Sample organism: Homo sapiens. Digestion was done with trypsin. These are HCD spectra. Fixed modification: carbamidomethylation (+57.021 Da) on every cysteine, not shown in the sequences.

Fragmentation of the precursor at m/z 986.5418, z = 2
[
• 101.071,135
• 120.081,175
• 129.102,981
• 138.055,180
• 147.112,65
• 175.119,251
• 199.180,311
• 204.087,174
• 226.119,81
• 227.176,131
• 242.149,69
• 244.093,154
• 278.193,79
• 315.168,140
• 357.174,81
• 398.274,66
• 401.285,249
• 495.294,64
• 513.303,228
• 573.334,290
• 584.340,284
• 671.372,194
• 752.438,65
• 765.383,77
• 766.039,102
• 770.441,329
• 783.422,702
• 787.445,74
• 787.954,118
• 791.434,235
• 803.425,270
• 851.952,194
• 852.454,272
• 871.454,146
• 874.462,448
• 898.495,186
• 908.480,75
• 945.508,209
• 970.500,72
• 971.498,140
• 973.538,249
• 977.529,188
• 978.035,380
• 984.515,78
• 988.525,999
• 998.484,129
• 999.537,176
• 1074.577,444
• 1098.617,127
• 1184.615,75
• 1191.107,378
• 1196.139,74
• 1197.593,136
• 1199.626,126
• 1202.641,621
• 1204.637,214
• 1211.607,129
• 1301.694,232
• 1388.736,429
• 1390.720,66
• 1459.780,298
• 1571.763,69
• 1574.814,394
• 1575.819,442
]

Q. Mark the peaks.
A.
y1 +R: 175.12
y3 +LL: 401.29
y5 +GD: 573.33
y7 +TE: 803.43
y8 +A: 874.46
y9 +V: 973.54
y10 +T: 1074.58
y11 +Q: 1202.64
y12 +V: 1301.69
y13 +S: 1388.74
y14 +A: 1459.78
y15 +D: 1574.81
y16 2+ +K: 851.95
y17 2+ +L: 908.48
b4: 398.27
b5 +D: 513.30
b6 +A: 584.34
b7 +S: 671.37
b8 +V: 770.44
b9 +Q: 898.50
b10 +T: 999.54
b11 +V: 1098.62
y11-H2O: 1184.62
b5-H2O: 495.29
b8-H2O: 752.44
a2: 129.10
precursor-H2O 2+: 977.53
precursor-NH3 2+: 978.04
internal LL-CO: 199.18
internal LL: 227.18
internal KDA: 315.17
imm. Q: 101.07
y16 2+ isotope: 852.45
y15 isotope: 1575.82

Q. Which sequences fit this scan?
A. VGLKDASVQTVATEGDLLR 99%